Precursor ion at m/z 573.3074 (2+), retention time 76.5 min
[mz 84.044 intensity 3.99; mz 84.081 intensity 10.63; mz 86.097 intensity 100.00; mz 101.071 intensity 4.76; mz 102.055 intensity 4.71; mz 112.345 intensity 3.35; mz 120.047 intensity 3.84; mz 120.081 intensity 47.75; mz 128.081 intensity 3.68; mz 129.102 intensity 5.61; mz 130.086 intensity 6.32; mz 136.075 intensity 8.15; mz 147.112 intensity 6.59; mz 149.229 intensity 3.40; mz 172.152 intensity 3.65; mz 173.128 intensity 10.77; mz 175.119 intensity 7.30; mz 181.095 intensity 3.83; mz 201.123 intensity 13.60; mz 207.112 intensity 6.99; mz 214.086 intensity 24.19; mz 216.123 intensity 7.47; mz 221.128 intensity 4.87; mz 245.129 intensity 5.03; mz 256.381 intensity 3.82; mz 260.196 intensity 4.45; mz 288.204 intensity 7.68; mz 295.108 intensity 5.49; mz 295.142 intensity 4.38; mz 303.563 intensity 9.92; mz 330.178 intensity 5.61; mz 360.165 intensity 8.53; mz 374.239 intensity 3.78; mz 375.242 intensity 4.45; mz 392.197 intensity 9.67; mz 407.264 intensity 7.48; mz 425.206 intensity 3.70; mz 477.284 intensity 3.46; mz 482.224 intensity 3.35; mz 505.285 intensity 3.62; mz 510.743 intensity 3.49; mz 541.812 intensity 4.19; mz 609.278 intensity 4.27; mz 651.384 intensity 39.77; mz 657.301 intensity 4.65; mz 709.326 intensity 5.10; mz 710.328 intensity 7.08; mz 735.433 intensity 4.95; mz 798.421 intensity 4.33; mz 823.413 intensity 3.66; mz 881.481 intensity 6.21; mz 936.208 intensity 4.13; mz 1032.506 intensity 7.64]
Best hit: LSFM[+15.9949]PFFLK
Reliability: confident
Mods: oxidation on M4
Calculated monoisotopic mass: 1144.5991 Da
Precursor mass error: +1.0 ppm
Bond coverage: 6 of 8
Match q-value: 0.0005
Protein match: Lipoamide acyltransferase component of branched-chain alpha-keto acid dehydrogenase complex, mitochondrial (DBT, P11181)
Protein positions: 305-313
Species: Bos taurus
Neutral mass: 1144.600 Da
Annotated peaks: imm K-17 (84.081), imm L/I (86.097), imm F (120.081), y1-18 (129.102), y1-17 (130.086), y1 (147.112), a2 (173.128), b2 (201.123), internal-PF (245.129), y2 (260.196), internal-FM[+15.9949] (295.108), internal-FF (295.142), b3-18 (330.178), internal-PFF (392.197), y3 (407.264), y5 (651.384), y6 (798.421)

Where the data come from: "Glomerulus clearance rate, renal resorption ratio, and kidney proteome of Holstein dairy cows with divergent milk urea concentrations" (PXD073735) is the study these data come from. Taxonomy: Bos taurus. Recorded for this sample: strain: German Holstein; material: kidney cortex and medulla; medium: total mixed ration, 15% crude protein. Enzyme: trypsin. The instrument was Q Exactive HF.